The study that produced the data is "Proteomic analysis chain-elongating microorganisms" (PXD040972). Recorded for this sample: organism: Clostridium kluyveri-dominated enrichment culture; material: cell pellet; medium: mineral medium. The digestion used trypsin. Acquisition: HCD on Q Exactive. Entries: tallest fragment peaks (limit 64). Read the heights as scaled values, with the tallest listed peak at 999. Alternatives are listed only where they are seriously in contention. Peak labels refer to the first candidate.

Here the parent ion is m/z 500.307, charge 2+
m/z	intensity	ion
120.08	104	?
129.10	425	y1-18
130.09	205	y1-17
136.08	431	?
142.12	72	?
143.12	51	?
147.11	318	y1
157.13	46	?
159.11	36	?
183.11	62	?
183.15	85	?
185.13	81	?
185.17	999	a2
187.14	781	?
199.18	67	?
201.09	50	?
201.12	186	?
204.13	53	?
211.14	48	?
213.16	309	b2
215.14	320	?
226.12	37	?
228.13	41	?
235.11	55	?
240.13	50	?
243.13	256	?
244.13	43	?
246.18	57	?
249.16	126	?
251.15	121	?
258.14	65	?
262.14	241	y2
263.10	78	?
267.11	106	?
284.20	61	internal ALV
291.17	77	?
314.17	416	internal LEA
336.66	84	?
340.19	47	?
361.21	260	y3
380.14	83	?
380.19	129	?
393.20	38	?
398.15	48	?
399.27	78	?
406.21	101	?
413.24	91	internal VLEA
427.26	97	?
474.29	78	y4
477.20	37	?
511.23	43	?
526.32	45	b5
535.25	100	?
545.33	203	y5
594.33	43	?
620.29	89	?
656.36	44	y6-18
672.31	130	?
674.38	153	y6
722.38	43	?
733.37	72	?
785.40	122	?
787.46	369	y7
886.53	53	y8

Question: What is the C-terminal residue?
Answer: K (lysine).

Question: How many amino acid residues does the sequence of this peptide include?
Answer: It has 9 residues.

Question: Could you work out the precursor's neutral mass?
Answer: 998.599 Da. Working: subtract the proton mass 1.00728 from the m/z, then multiply by 2.

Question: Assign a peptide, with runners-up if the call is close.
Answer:
- LVLEALVDK (firm)

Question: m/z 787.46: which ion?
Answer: That's y7 at m/z 787.46, in other words the last 7 residues (LEALVDK), charge 1+.